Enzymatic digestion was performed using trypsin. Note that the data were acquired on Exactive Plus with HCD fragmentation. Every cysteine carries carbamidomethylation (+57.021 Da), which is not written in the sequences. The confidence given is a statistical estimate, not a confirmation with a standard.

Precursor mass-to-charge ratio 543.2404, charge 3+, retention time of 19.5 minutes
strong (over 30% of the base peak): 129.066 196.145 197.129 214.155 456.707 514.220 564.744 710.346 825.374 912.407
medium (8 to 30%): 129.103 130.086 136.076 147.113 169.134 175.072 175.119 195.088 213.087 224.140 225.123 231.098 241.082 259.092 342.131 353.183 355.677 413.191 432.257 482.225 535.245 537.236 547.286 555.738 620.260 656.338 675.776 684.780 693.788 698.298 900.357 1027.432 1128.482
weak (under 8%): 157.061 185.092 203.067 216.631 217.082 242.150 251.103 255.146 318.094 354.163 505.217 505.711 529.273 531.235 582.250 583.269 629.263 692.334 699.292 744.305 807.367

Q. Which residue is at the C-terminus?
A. K, lysine.

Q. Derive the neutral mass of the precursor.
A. The expression (m/z − 1.00728) × 3 evaluates to 1626.699 Da.

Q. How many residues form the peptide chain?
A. Residue count: 13.

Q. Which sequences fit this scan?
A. QIEETDSDYDREK
Certainty: 99%

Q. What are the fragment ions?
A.
m/z 456.707: y7++
m/z 514.220: y8++
m/z 710.346: y5
m/z 825.374: y6
m/z 214.155: a2
m/z 564.744: y9++
m/z 912.407: y7
m/z 355.677: y5++
m/z 136.076: imm. Y
m/z 129.103: y1-H2O
m/z 547.286: y4
m/z 432.257: y3
m/z 1027.432: y8
m/z 537.236: precursor-H2O+++
m/z 482.225: b4-H2O
m/z 241.082: int EE-H2O
m/z 224.140: b2-H2O
m/z 259.092: int EE
m/z 698.298: b6-H2O
m/z 231.098: int ET
m/z 684.780: y11-H2O++
m/z 620.260: y10-H2O++
m/z 147.113: y1
m/z 225.123: b2-NH3
m/z 353.183: b3-H2O
m/z 130.086: y1-NH3
m/z 213.087: int ET-H2O
m/z 413.191: y6++
m/z 693.788: y11++
m/z 1128.482: y9
m/z 175.072: int DS-CO
m/z 555.738: y9-H2O++
m/z 900.357: b8-H2O
m/z 203.067: int DS
m/z 807.367: y6-H2O
m/z 217.082: int TD
m/z 583.269: b5-H2O
m/z 242.150: b2
m/z 505.711: y8-NH3++
m/z 529.273: y4-H2O
m/z 629.263: y10++
m/z 505.217: y8-H2O++
m/z 318.094: int DSD
m/z 692.334: y5-H2O
m/z 216.631: y3++
m/z 354.163: b3-NH3

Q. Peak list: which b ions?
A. b2.

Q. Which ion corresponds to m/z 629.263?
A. m/z 629.263: y10++, the last 10 residues (ETDSDYDREK), charge 2+.

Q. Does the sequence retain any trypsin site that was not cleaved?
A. Missed after R11; count 1.

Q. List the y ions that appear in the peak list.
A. y1, y3, y4, y5, y6, y7, y8, y9, y10 and y11.